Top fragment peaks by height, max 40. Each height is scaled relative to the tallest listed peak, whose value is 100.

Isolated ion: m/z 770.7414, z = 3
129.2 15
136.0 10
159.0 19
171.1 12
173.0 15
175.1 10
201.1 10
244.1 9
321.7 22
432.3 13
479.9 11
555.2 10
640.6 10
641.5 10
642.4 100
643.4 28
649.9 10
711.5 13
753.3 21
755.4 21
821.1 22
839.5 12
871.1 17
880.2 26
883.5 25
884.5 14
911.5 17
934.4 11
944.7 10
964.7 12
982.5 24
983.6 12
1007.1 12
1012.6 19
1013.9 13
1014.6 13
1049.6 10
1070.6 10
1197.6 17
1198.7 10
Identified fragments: y1 = 175.1 | y4 = 432.3 | y6 = 642.4 | y6^2 = 321.7 | y7 = 755.4 | y9 = 1012.6 | b2 = 201.1 | b7 = 911.5 | b8 = 982.5 | b11 = 1197.6 | a2 or y3^2 = 173.0 | b12^2 or y18^3 = 649.9 | immonium Y = 136.0 | y6 iso1 = 643.4 | b11 iso1 = 1198.7
Suggested sequence: SIYRYDLASGATEQLPLSGLR
Certainty: firm, 99%
PTMs: none
Calculated monoisotopic mass: 2309.2016 Da
Precursor error: +0.4 ppm
Explained intensity: 48%
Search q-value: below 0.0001
Protein: Sortilin-related receptor (Sorl1, O88307)
Position in protein: 768-788
Taxon: Mus musculus
Residues the ladder does not order: S1-I2, Y3-L7, S9-A11, E13-Q14, P16-L17, S18-L20

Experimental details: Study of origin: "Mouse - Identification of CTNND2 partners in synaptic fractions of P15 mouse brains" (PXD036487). Source organism: Mus musculus. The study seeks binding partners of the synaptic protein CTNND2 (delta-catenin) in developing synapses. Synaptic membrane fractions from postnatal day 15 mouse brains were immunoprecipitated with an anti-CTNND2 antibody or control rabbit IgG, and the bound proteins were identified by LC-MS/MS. Sample details: strain: Swiss; material: brain synaptic membrane fraction; time: postnatal day 15. The proteins had been digested by trypsin. Mass spectrometer Orbitrap Fusion, fragmentation HCD. MS2 resolution: low (0.5 m/z tolerance).